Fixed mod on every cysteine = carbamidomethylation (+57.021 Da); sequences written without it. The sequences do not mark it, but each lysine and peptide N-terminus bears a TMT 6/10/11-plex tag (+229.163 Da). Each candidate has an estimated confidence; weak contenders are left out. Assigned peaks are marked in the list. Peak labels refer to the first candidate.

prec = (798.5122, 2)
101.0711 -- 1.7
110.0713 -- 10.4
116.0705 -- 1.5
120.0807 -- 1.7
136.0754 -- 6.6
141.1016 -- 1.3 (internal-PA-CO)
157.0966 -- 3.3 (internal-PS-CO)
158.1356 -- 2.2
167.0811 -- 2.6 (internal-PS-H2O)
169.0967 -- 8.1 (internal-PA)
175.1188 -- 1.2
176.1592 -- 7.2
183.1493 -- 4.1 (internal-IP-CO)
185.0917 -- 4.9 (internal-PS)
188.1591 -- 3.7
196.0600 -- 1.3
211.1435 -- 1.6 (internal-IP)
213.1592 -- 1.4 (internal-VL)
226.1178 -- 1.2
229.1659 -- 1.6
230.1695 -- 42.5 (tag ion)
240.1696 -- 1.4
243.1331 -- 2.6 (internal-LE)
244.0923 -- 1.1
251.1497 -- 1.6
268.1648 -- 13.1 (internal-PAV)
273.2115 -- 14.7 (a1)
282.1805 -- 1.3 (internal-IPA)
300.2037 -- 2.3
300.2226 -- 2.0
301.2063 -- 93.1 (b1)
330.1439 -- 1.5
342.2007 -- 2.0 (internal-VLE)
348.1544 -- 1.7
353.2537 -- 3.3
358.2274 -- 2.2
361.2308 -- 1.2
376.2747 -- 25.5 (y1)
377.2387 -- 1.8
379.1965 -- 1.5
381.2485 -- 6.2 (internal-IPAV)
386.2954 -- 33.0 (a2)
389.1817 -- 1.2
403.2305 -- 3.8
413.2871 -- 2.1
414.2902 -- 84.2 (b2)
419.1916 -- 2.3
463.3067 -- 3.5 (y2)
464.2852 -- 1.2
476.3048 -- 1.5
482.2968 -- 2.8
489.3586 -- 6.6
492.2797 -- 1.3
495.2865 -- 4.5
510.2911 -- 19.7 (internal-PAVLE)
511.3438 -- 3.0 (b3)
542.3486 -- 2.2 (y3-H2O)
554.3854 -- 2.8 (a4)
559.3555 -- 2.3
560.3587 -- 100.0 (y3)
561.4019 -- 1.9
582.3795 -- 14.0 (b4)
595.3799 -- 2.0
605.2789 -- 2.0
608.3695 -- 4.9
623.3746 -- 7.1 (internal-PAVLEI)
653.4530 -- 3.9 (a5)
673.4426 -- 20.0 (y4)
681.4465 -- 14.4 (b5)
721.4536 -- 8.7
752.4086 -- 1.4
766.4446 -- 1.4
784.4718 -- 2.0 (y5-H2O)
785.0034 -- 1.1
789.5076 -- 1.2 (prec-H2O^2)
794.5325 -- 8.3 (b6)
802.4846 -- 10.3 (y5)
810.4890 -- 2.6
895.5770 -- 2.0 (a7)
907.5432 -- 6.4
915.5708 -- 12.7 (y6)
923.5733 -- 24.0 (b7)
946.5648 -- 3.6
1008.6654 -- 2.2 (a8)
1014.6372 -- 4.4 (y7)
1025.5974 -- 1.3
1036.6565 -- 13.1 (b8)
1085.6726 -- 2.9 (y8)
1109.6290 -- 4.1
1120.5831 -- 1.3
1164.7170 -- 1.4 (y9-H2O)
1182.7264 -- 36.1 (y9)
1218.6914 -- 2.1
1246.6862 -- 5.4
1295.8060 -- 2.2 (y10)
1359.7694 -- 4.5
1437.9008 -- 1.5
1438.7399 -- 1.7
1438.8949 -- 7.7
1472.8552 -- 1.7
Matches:
#1 AIPAVLEIPSK (firm)
Mods: only the fixed ones
Elemental formula: C69[13C]8H132N14[15N]2O19
Calculated monoisotopic mass: 1595.0064 Da
Backbone bonds with an ion: 10 of 10
Taxon: Nematostella vectensis
Observed mass: 1595.010 Da
Order taken from the database: none

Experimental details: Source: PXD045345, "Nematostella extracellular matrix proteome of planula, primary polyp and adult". The sample under study is from Nematostella vectensis. Sample conditions: material: decellularized mesoglea (extracellular matrix). Digested with trypsin. Instrument | Q Exactive.